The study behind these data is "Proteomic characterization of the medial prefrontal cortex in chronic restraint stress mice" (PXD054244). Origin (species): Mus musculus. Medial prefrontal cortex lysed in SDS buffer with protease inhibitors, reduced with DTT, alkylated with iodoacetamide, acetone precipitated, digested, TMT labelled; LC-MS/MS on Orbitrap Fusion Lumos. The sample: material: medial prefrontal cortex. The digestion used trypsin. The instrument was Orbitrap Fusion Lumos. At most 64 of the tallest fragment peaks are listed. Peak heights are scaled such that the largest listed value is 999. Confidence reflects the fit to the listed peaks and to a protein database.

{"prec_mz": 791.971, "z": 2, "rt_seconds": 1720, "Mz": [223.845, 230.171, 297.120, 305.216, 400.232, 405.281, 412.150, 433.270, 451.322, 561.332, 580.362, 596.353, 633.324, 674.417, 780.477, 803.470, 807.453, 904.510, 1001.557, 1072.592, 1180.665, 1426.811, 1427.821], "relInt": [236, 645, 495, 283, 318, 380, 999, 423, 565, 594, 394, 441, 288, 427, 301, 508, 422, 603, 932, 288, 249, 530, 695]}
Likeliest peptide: [+304.2071]-QQLETVEK[+304.2071], probability 99%
Modified residues: a TMTpro tag on the N-terminus and a TMTpro tag on K8
Molecular formula: C57[13C]14H121N13[15N]4O22
Calculated monoisotopic mass: 1581.9223 Da
Cleavages seen: 7 of 7
Organism: Mus musculus
Precursor neutral mass: 1581.927 Da
Order not shown by the fragments: none
Annotation: 305.216 = cleaved tag, 405.281 = a1, 433.270 = b1, 451.322 = y1, 561.332 = b2, 580.362 = y2, 674.417 = b3, 780.477 = y4, 803.470 = b4, 904.510 = b5